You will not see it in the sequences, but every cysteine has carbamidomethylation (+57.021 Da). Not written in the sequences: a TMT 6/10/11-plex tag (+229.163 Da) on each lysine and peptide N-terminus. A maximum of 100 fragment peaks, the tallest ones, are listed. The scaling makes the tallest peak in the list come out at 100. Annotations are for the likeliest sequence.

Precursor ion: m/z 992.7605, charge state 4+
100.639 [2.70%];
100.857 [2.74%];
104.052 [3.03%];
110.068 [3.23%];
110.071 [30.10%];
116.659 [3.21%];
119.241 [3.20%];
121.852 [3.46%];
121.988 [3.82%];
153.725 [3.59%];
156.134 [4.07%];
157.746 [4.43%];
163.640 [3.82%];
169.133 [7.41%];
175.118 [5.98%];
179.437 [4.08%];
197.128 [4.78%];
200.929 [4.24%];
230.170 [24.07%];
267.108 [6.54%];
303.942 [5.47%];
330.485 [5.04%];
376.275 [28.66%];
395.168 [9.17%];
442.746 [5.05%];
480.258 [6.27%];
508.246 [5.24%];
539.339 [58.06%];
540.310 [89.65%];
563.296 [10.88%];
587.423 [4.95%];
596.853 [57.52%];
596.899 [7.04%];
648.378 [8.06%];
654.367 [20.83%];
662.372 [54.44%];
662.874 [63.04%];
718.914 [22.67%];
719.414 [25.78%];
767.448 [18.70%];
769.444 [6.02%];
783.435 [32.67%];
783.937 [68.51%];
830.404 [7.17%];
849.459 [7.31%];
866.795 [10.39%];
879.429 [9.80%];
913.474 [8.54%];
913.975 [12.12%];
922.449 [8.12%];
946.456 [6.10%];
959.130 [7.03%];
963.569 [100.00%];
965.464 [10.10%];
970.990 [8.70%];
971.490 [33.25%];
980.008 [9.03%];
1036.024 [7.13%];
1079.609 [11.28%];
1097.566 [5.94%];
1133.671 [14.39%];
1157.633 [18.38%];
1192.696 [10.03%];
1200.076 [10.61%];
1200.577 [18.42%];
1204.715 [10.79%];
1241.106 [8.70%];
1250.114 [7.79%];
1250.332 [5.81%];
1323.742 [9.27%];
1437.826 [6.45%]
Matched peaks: immonium M (104.052); immonium H (110.071); int. PV-CO (169.133); int. PV (197.128); intact tag (230.170); int. HE (267.108); y1 (376.275); int. HEAG (395.168); y2 (539.339); b5^2 (540.310); b1 (587.423); b6^2 (596.853); y3 (654.367); b7^2 (662.372); b7^2 13C (662.874); b8^2 (718.914); b8^2 13C (719.414); y4 (767.448); b9^2 (783.435); b11^2 (913.474); b11^2 13C (913.975); y6 (963.569); b12^2 (970.990); b5 (1079.609); y8 (1133.671); b6 (1192.696); b16^2 (1200.076); b16^2 13C (1200.577); y9 (1204.715); b17-NH3^2 (1241.106); b7 (1323.742)
Best candidate: KEFTDLMIEMEDQTNDVHEAGIPVLDYK
ID confidence: confident
Could also be: none
PTMs: only the fixed ones | Molecular formula: C167[13C]12H282N37[15N]3O56S2 | Error: -1.9 ppm | Explained intensity: 70% | Bonds covered: 16 of 27 | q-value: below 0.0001 | Source protein: Sema domain-containing protein (UBA7, A0ABI7ZKW7) | Species: Felis catus | Neutral mass: 3967.013 Da

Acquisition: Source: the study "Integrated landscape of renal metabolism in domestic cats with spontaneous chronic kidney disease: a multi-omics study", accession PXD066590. Sample species: Felis catus. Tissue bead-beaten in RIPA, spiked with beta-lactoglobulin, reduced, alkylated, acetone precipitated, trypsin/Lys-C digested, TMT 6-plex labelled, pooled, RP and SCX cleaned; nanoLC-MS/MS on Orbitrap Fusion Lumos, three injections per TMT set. Recorded for this sample: material: kidney cortex. Digestion of the proteins employed trypsin. Instrument for these spectra: Orbitrap Fusion Lumos.